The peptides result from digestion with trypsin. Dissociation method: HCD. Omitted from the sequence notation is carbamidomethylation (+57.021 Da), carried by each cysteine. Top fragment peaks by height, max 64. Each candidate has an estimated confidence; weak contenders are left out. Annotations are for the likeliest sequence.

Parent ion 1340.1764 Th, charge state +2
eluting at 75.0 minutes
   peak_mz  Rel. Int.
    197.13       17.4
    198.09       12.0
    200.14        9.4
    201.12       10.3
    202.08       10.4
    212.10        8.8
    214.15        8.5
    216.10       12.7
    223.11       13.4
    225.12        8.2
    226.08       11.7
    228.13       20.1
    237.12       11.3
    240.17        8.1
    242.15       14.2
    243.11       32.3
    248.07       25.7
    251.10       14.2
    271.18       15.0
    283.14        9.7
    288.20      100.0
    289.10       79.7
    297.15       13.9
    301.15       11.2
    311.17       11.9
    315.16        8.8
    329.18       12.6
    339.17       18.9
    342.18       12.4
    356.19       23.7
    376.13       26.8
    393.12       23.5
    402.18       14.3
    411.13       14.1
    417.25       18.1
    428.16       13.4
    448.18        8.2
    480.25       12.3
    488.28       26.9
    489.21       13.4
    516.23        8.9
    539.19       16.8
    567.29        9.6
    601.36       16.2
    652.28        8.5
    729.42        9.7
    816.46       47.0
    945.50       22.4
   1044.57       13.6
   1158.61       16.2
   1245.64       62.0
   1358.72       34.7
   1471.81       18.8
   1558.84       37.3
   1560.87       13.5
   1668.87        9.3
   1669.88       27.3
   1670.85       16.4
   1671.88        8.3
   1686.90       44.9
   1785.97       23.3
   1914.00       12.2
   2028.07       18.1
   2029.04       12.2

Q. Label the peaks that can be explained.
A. 288.20 [y2+ +IR]; 417.25 [y3+ +E]; 488.28 [y4+ +A]; 601.36 [y5+ +L]; 729.42 [y6+ +Q]; 816.46 [y7+ +S]; 945.50 [y8+ +E]; 1044.57 [y9+ +V]; 1158.61 [y10+ +N]; 1245.64 [y11+ +S]; 1358.72 [y12+ +I]; 1471.81 [y13+ +L]; 1558.84 [y14+ +S]; 1686.90 [y15+ +Q]; 1785.97 [y16+ +V]; 2028.07 [y18+ +NQ]; 251.10 [b2+ +YS]; 411.13 [b3+ +C]; 539.19 [b4+ +Q]; 652.28 [b5+ +L]; 271.18 [y2-NH3+]; 1668.87 [y15-H2O+]; 1669.88 [y15-NH3+]; 393.12 [b3-H2O+]; 223.11 [a2+]; 198.09 [internal-QS-H2O]; 200.14 [internal-LN-CO]; 201.12 [internal-SL]; 202.08 [internal-SN]; 214.15 [internal-QL-CO]; 216.10 [internal-QS]; 228.13 [internal-LN]; 242.15 [internal-QL]; 243.11 [internal-NQ]; 248.07 [internal-SC]; 283.14 [internal-SNV-H2O]; 289.10 [internal-CQ]; 297.15 [internal-VQS-H2O]; 301.15 [internal-SNV]; 311.17 [internal-QSL-H2O]; 315.16 [internal-VQS]; 329.18 [internal-QSL]; 342.18 [internal-NQV]; 356.19 [internal-QLN]; 376.13 [internal-SCQ]; 402.18 [internal-CQL]; 489.21 [internal-SCQL]; 516.23 [internal-CQLN]

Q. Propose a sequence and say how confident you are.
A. YSCQLNQVQSLISNVESQLAEIR [0.99]

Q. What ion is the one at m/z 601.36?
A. Ion: y5+. m/z: 601.36. Corresponds to the last 5 residues (LAEIR), charge 1+.

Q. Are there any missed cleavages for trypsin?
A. None present.

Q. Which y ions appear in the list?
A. y2, y3, y4, y5, y6, y7, y8, y9, y10, y11, y12, y13, y14, y15, y16 and y18.